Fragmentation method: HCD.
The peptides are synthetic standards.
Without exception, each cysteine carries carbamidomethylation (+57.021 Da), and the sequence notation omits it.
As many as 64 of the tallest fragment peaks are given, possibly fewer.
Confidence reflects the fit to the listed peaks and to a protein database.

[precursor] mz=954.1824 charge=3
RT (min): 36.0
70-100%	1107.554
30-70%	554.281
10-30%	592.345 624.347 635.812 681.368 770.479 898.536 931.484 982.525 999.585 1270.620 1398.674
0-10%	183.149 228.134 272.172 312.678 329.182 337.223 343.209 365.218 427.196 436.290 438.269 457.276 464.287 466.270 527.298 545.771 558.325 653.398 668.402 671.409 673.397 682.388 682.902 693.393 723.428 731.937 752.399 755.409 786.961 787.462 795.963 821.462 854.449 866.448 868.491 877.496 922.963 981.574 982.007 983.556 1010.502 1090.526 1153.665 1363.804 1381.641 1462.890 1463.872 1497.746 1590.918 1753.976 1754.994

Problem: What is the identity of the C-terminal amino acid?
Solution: R = arginine.

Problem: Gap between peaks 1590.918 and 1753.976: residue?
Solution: It works out to 163.058, which fits tyrosine (Y) (residue mass 163.063).

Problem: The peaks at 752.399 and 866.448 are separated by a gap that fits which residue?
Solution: The match is asparagine (N): gap 114.049, residue mass 114.043.

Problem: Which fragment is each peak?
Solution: y2 +PR (272.172) | y3 +A (343.209) | y5 +PS (527.298) | y6 +P (624.347) | y6++ (312.678) | y7 +G (681.368) | y8 +A (752.399) | y9 +N (866.448) | y11 +GS (1010.502) | y12 +P (1107.554) | y12++ (554.281) | y13 +Y (1270.620) | y13++ (635.812) | y14 +Q (1398.674) | y15 +V (1497.746) | y17++ +PI (854.449) | y19++ +PG (931.484) | y20++ +T (982.007) | b3 +LSQ (329.182) | b4 +K (457.276) | b5 +T (558.325) | b6 +I (671.409) | b7 +V (770.479) | b8 +Q (898.536) | b9 +T (999.585) | b11 +PG (1153.665) | b13 +PI (1363.804) | b14++ +V (731.937) | b15 +Q (1590.918) | b15++ (795.963) | b16 +Y (1753.976) | b16++ (877.496) | y12-NH3 (1090.526) | y12-NH3++ (545.771) | y14-NH3 (1381.641) | y19-NH3++ (922.963) | b6-H2O (653.398) | b9-H2O (981.574) | b13-H2O++ (673.397) | b14-NH3++ (723.428) | b15-H2O++ (786.961) | b16-H2O++ (868.491) | int. VQ (228.134) | int. PGPI (365.218) | int. PGSNA (427.196) | int. PIVQ (438.269) | int. PGPIV (464.287) | int. PGPIVQ (592.345) | b15-H2O++ 13C (787.462) | b16 13C (1754.994)

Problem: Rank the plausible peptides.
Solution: LSQKTIVQTPGPIVQYPGSNAGPPSAPR, 0.99

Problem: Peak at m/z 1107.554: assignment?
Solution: The signal at m/z 1107.554 is annotated y12: the last 12 residues (PGSNAGPPSAPR), charge 1+.

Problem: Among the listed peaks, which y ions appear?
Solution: y2, y3, y5, y6, y7, y8, y9, y11, y12, y13, y14, y15, y17, y19 and y20.